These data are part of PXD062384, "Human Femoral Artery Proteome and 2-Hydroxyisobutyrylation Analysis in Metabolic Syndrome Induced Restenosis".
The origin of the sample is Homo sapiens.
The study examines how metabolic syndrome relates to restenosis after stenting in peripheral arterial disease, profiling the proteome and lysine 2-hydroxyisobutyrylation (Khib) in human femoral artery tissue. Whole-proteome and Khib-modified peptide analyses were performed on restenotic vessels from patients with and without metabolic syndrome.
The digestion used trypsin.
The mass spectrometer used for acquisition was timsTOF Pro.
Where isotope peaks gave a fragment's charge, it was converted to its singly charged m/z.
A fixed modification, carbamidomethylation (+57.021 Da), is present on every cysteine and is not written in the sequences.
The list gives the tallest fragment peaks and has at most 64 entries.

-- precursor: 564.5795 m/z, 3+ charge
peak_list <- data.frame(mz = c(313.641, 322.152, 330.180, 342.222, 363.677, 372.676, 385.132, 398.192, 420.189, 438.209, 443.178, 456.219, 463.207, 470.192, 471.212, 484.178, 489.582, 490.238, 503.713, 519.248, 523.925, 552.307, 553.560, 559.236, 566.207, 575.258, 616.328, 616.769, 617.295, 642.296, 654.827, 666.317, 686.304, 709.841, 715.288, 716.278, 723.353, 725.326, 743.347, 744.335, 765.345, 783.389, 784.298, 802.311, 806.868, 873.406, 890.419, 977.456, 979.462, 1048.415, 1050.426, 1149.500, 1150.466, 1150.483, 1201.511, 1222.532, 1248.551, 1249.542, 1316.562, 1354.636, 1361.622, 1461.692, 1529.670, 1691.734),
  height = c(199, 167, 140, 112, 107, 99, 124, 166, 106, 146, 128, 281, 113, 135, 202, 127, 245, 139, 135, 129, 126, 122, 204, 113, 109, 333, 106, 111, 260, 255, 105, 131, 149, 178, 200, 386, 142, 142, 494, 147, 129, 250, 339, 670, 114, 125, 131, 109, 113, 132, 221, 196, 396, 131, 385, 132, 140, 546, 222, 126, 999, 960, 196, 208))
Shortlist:
* YHGNAGDSFTWHN(deam)GK (75%)
Observed mass: 1690.717 Da
Interpreted peaks:
| m/z | ion |
|---|---|
| 456.219 | y4 |
| 642.296 | y5 |
| 743.347 | y6 |
| 890.419 | y7 |
| 977.456 | y8 |
| 1149.500 | y10 |
| 575.258 | y10^2 |
| 715.288 | b7 |
| 802.311 | b8 |
| 1050.426 | b10 |
| 438.209 | y4-H2O |
| 725.326 | y6-H2O |
| 873.406 | y7-NH3 |
| 1316.562 | y12-H2O |
| 784.298 | b8-H2O |